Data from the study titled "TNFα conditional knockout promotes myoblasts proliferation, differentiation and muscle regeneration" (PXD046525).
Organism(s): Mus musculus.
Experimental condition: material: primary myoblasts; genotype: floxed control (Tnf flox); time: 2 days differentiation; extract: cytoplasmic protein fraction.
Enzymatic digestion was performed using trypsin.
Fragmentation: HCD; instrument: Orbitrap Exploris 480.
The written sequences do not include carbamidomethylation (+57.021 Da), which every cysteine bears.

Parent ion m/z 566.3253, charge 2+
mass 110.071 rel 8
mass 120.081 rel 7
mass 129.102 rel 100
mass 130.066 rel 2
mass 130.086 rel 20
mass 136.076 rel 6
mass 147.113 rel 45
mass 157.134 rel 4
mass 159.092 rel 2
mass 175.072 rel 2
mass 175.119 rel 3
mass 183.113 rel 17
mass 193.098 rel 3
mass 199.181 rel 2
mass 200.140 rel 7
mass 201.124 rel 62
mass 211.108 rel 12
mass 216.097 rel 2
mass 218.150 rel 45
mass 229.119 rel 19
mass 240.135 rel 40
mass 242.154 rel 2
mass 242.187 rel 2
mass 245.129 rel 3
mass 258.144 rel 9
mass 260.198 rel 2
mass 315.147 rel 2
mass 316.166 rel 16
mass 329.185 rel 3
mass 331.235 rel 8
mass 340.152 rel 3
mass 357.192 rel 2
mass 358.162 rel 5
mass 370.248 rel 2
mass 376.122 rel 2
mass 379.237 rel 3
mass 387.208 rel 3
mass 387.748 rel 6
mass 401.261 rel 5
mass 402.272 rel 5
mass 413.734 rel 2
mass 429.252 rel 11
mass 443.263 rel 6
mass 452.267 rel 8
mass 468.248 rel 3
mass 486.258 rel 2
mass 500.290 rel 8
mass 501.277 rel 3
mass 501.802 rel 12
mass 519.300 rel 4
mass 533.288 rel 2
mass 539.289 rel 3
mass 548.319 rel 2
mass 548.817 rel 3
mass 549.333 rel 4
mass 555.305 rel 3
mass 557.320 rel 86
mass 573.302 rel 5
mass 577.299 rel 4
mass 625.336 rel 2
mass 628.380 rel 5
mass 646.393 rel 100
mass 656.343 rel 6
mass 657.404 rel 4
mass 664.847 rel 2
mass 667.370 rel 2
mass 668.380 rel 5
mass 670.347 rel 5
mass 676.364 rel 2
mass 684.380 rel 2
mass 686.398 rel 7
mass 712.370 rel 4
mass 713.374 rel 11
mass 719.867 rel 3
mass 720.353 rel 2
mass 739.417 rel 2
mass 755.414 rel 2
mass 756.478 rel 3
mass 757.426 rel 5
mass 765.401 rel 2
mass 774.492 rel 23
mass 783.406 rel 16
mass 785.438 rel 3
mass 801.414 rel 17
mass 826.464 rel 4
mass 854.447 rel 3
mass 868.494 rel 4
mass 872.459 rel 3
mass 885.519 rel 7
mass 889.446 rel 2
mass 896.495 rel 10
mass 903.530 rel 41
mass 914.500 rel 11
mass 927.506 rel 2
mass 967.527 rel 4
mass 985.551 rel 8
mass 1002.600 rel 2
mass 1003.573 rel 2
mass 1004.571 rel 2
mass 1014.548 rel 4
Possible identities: {"EVEKPFAIAK": "firm"}
PTMs: none; Calculated monoisotopic mass: 1130.6336 Da; Precursor error: +2.2 ppm; Matched intensity: 78%; Bonds covered: 8 of 9; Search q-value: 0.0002; Protein: Peptidyl-prolyl cis-trans isomerase B (Ppib, P24369); Taxon: Mus musculus; Cleavage: one end was not made by the enzyme; Residues whose order the peaks leave open: P5-F6
Fragment ions: 120.08 [imm. F] | 129.10 [y1-H2O] | 130.09 [y1-NH3] | 147.11 [y1] | 200.14 [y2-H2O] | 201.12 [a2] | 211.11 [b2-H2O] | 218.15 [y2] | 229.12 [b2] | 240.14 [EK-H2O internal] | 245.13 [PF internal] | 258.14 [EK internal] | 316.17 [PFA internal] | 331.24 [y3] | 340.15 [b3-H2O] | 358.16 [b3] | 379.24 [y7-NH3++] | 387.75 [y7++] | 402.27 [y4] | 429.25 [PFAI internal] | 443.26 [y8-H2O++] | 452.27 [y8++] | 468.25 [b4-H2O] | 486.26 [b4] | 500.29 [PFAIA internal] | 501.80 [y9++] | 557.32 [parent-H2O++] | 646.39 [y6] | 712.37 [b6-H2O] | 774.49 [y7] | 783.41 [b7-H2O] | 801.41 [b7] | 885.52 [y8-H2O] | 896.50 [b8-H2O] | 903.53 [y8] | 914.50 [b8] | 967.53 [b9-H2O] | 1002.60 [y9]